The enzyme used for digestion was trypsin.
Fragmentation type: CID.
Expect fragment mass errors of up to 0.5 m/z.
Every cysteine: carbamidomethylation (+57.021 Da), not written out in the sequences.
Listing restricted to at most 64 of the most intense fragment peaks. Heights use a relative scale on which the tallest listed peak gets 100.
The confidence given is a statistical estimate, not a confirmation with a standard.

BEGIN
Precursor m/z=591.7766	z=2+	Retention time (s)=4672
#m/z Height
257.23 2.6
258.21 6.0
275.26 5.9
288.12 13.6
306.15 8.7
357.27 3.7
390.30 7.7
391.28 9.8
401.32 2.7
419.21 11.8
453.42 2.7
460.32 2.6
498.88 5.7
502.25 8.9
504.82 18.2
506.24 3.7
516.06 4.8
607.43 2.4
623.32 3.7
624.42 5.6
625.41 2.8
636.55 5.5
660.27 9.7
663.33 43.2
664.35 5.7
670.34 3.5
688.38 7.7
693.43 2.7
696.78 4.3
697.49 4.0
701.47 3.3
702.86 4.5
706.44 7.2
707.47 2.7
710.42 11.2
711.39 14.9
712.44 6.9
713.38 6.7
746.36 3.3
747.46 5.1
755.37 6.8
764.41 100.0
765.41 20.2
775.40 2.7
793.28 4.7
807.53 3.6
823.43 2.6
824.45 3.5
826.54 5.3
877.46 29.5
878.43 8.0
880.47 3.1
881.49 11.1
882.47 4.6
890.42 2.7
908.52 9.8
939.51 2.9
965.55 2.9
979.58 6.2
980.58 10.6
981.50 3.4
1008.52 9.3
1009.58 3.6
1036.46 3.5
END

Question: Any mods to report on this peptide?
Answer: No reportable modification.

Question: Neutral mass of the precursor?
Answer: It comes to 1181.539 Da, via (m/z − 1.00728) × 2.

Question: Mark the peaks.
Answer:
ion	m/z
y2	275.26
y3	390.30
y5	663.33
y6	764.41
y7	877.46
y8	1008.52
y8(2+)	504.82
b3	306.15
b4	419.21
b6	706.44
b8	908.52
b9	1036.46
y2-H2O	257.23
y2-NH3	258.21
y4-NH3	460.32
y6-H2O	746.36
y6-NH3	747.46
b3-H2O	288.12
b4-H2O	401.32
b5-H2O	502.25
b6-H2O	688.38
b7-H2O	775.40
b8-H2O	890.42
a4	391.28
a8	880.47
y5 13C	664.35
b6 13C	707.47
y6 13C	765.41
y7 13C	878.43
y8 13C	1009.58

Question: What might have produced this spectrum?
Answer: SSMITWSDQK
P(correct): 99%

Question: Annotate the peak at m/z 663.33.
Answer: Assignment for m/z 663.33: y5, i.e. the last 5 residues (WSDQK), charge 1+.